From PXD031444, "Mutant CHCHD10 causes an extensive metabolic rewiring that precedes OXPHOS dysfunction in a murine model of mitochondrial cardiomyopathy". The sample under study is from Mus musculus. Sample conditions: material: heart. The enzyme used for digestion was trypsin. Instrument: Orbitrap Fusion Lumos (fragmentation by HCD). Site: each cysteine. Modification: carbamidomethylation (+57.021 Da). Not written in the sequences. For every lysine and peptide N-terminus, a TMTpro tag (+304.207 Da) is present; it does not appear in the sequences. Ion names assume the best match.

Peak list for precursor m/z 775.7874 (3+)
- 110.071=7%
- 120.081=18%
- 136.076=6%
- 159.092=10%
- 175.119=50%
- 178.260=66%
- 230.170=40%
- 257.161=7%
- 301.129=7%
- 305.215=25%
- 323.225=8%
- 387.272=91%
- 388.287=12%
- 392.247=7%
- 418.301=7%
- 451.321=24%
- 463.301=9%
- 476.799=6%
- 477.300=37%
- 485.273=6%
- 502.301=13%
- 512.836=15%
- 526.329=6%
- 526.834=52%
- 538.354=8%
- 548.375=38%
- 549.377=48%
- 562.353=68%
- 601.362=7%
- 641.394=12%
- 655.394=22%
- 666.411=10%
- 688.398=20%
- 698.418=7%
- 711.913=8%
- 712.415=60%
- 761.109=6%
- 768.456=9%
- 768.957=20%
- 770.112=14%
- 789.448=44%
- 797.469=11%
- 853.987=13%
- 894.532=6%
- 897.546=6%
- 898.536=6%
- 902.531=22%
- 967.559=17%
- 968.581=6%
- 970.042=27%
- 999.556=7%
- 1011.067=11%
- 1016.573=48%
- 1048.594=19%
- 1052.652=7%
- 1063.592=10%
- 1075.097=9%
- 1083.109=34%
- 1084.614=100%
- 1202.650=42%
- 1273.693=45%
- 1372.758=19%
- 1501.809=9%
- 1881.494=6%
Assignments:
| m/z | ion |
|---|---|
| 175.119 | y1 |
| 387.272 | y3 |
| 502.301 | y4 |
| 601.362 | y5 |
| 688.398 | y6 |
| 789.448 | y7 |
| 902.531 | y8 |
| 1016.573 | y9 |
| 1202.650 | y10 |
| 1273.693 | y11 |
| 1372.758 | y12 |
| 1501.809 | y13 |
| 967.559 | y14++ |
| 392.247 | b1 |
| 477.300 | b3++ |
| 1052.652 | b4 |
| 526.834 | b4++ |
| 562.353 | b5++ |
| 655.394 | b6++ |
| 712.415 | b7++ |
| 768.957 | b8++ |
| 970.042 | b12++ |
| 257.161 | y2-NH3 |
| 485.273 | y4-NH3 |
| 999.556 | y9-NH3 |
| 853.987 | b10-H2O++ |
| 770.112 | parent-NH3+++ |
| 301.129 | int. WN |
| 159.092 | imm W |
| 305.215 | cleaved tag |
Matches:
- SKEVAWNLTSVDLVR - 99%
Modifications: only the fixed ones
Elemental formula: C92[13C]14H175N23[15N]4O30
Error: +2.3 ppm
Matched intensity: 58%
Bonds covered: 13 of 14
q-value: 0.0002
Precursor neutral mass: 2324.340 Da
Order taken from the database: L13-V14